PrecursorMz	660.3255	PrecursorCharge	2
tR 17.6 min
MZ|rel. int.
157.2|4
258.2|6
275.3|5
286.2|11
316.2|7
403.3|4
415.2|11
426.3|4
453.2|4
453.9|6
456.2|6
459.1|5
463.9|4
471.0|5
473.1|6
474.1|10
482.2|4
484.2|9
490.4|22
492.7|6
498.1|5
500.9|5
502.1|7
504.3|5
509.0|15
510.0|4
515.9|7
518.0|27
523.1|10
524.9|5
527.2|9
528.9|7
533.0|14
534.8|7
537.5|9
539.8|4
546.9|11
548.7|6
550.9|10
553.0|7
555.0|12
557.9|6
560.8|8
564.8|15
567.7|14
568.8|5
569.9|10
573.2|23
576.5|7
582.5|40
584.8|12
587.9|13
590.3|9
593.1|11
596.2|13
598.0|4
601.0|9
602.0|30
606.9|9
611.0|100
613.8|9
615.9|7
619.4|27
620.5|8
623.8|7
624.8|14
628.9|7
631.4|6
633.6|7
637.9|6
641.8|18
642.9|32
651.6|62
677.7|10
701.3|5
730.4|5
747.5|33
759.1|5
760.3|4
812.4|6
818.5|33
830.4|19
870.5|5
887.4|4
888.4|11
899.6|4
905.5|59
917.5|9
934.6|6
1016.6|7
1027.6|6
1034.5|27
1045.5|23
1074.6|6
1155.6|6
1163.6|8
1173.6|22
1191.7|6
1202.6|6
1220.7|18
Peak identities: 275.3 (y2); 403.3 (y3); 490.4 (y4); 619.4 (y5); 747.5 (y6); 818.5 (y7); 905.5 (y8); 1034.5 (y9); 518.0 (y9^2); 1163.6 (y10); 582.5 (y10^2); 1220.7 (y11); 611.0 (y11^2); 157.2 (b2); 286.2 (b3); 415.2 (b4); 573.2 (b6); 701.3 (b7); 830.4 (b8); 917.5 (b9); 1045.5 (b10); 1173.6 (b11); 730.4 (y6-17); 888.4 (y8-17); 1016.6 (y9-18); 1202.6 (y11-18); 602.0 (y11-18^2); 484.2 (b5-18); 812.4 (b8-18); 1027.6 (b10-18); 1155.6 (b11-18); 651.6 (precursor-18^2); 620.5 (y5 M+1)
Possible identities:
1. VGEESAKESQQK [very high, 99%]
Formula: C53H90N16O23; Monoisotopic mass: 1318.6365 Da; Precursor error: -0.0 ppm; Share of listed intensity explained: 56%; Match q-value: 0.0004; Observed mass: 1318.636 Da

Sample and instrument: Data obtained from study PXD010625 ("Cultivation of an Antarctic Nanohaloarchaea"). Recorded for this sample: run type: fraction series; organism: Candidatus Nanohaloarchaeum antarcticus with Halorubrum lacusprofundi (enrichment co-culture); material: cells (whole cell protein extract); extract: SDS-PAGE gel slice, in-gel trypsin digest; fraction: gel slice below 52 kDa. Proteins were cut into peptides with trypsin. Instrument: Orbitrap Fusion Lumos. The fragment scans are low resolution (about ±0.5 m/z).